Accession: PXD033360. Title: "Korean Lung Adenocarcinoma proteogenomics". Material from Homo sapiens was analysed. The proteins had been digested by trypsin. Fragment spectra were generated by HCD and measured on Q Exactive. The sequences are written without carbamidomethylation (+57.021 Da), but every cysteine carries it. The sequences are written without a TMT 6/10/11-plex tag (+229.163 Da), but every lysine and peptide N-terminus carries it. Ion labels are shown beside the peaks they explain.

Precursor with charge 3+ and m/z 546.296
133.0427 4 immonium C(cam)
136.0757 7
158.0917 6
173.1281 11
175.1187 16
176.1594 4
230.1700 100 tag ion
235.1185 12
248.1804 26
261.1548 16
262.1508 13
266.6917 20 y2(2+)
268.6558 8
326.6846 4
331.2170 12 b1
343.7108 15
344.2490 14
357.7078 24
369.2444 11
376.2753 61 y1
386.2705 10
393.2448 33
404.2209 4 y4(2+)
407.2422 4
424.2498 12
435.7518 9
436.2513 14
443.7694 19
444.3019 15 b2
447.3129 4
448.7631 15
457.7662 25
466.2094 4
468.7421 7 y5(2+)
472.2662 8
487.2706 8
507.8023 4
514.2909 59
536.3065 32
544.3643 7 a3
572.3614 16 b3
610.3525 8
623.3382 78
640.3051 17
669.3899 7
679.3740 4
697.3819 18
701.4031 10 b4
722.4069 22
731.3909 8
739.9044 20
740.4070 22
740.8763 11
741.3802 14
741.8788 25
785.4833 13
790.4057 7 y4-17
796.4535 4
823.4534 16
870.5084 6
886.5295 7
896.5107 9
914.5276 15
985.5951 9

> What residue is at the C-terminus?
Lysine (K)

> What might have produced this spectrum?
TLQEECDRK - high, 99%

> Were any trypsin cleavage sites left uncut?
The peptide has 1, after R8.

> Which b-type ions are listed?
b1, b2, b3 and b4.